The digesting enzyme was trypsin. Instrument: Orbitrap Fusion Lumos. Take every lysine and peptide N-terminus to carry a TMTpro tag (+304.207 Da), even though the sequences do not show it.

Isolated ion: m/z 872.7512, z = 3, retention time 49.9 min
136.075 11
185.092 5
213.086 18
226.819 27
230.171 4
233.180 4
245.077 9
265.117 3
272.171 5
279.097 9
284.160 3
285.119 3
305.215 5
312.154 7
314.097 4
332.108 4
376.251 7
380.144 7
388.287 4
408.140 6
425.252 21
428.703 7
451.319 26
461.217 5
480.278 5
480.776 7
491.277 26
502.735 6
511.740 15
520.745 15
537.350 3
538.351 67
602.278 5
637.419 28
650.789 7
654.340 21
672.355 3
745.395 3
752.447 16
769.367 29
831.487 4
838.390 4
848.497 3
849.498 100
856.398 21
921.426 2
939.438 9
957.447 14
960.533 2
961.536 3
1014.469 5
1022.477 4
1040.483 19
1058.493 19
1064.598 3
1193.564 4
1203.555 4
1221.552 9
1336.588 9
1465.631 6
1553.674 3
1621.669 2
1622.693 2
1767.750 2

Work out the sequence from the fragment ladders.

The precursor, m/z 872.7512 with charge state 3+, has neutral mass 2615.232 Da.

y ions read from the C-terminal end; the starting point is water plus a proton (19.018):
y1 451.319: +432.301 = K(+304.21)
y2 538.351: +87.032 = S
y3 637.419: +99.068 = V
y4 752.447: +115.028 = D
y5 849.498: +97.051 = P
y7 1064.598: +215.100 = a gap that may be N + T, or Q + S (this step gives no order)
Intact peptide (MH+) less the final y ion: 1551.64 = a gap, left open

b series from the N-terminal end, starting value H+ (1.007):
b1 376.251: +375.244 = A with the terminal +304.21
b2 491.277: +115.026 = D
b3 654.340: +163.063 = Y
b4 769.367: +115.027 = a gap consistent with D
b5 856.398: +87.031 = S
b6 957.447: +101.049 = T
b7 1058.493: +101.046 = T
b8 1221.552: +163.059 = Y
b9 1336.588: +115.036 = D
b10 1465.631: +129.043 = E
b(n) 1767.750: +302.119 = a gap, left open

The complement of y 1064.598 lies 87.02 from b 1465.631: S

What the steps support is ADY[115.027]STTYDES[215.100]PDVSK; they leave the rest open.

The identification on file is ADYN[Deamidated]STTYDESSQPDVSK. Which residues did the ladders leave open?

N[Deamidated] weighs 115.027, for the gap of 115.027.
SQ weighs 215.091, for the gap of 215.100.
Calculated mass 2615.237 Da; observed 2615.232 Da.

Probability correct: 99%
Annotated peaks: [(136.075, "imm. Y"), (185.092, "int(PD-CO)"), (213.086, "int(PD)"), (245.077, "int(DE)"), (265.117, "int(TY)"), (279.097, "int(DY)"), (305.215, "whole tag"), (312.154, "int(PDV)"), (314.097, "int(DES-H2O)"), (332.108, "int(DES)"), (376.251, "b1"), (380.144, "int(TYD)"), (408.140, "int(YDE)"), (425.252, "y5++"), (451.319, "y1"), (480.278, "y6-H2O++"), (491.277, "b2"), (538.351, "y2"), (637.419, "y3"), (654.340, "b3"), (752.447, "y4"), (769.367, "b4"), (831.487, "y5-H2O"), (838.390, "b5-H2O"), (849.498, "y5"), (856.398, "b5"), (939.438, "b6-H2O"), (957.447, "b6"), (960.533, "y6-NH3"), (961.536, "y6-NH3 iso1"), (1040.483, "b7-H2O"), (1058.493, "b7"), (1064.598, "y7"), (1193.564, "a8"), (1203.555, "b8-H2O"), (1221.552, "b8"), (1336.588, "b9"), (1465.631, "b10"), (1621.669, "b12-H2O"), (1767.750, "b13")]